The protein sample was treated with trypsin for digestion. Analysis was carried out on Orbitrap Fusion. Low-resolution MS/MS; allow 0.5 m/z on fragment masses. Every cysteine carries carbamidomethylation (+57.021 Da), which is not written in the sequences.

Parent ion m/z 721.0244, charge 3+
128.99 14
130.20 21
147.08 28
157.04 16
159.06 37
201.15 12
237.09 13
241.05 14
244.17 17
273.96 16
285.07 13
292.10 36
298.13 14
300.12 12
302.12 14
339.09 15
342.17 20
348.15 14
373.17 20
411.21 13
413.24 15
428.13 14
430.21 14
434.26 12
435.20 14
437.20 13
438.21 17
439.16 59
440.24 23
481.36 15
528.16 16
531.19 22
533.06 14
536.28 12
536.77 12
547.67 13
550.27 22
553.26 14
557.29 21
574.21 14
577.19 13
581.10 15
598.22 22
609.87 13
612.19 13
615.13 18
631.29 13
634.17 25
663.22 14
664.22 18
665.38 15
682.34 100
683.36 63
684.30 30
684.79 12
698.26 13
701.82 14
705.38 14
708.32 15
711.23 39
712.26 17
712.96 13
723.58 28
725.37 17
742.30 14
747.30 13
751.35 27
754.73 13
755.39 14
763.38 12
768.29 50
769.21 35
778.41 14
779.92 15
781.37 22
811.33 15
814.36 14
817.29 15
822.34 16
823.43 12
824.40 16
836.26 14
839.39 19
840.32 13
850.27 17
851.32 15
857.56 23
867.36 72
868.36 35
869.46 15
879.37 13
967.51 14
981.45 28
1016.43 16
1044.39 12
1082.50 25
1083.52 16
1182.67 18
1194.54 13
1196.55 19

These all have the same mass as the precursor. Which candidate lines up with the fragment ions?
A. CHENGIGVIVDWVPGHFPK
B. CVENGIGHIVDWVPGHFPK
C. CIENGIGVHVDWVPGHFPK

A = CHENGIGVIVDWVPGHFPK.

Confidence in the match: 0.99
Fragment assignments: [(147.08, "y1"), (159.06, "Imm-W"), (244.17, "y2"), (298.13, "b2"), (373.17, "y3-H2O"), (434.26, "b8^2"), (598.22, "b5"), (682.34, "y6"), (711.23, "b6"), (712.26, "b6 isotope"), (763.38, "y7-H2O"), (768.29, "b7"), (781.37, "y7"), (817.29, "b15^2"), (839.39, "a8"), (867.36, "b8"), (868.36, "b8 isotope"), (967.51, "y8"), (1082.50, "y9"), (1083.52, "y9 isotope"), (1194.54, "b11")]